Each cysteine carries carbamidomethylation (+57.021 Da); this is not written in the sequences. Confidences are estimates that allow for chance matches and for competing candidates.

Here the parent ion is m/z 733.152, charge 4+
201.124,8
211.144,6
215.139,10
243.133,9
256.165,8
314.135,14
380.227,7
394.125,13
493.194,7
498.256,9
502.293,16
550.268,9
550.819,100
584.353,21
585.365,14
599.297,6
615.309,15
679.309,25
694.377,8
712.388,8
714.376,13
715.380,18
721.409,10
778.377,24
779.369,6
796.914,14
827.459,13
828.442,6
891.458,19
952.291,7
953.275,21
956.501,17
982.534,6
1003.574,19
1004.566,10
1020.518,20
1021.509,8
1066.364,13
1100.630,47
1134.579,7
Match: ALAPTDLATLLASVYDDVPPGKHPIAQR [90%]
Formula: C132H213N35O40; Calculated mass: 2928.5709 Da; Matched intensity: 52%; Neutral mass: 2928.579 Da; Stretches of unproven order: A1-A3, P4-V14, D16-V18, P20-K22, P24-R28
Ions assigned:
211.144,int PI
215.139,int TL
256.165,b3
314.135,int PTD
380.227,int PPGK
394.125,int YDD
493.194,int VYDD
498.256,int PTDLA
502.293,y9^2
550.819,y10^2
584.353,y5
715.380,y13^2
721.409,y6
796.914,y14^2
1003.574,y9
1100.630,y10

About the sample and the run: Organism: Cupriavidus metallidurans CH34. Conditions of this sample: medium: Tris-buffered mineral salt medium with sodium gluconate. Enzymatic digestion was performed using trypsin. Measured on Orbitrap Exploris 480 (HCD).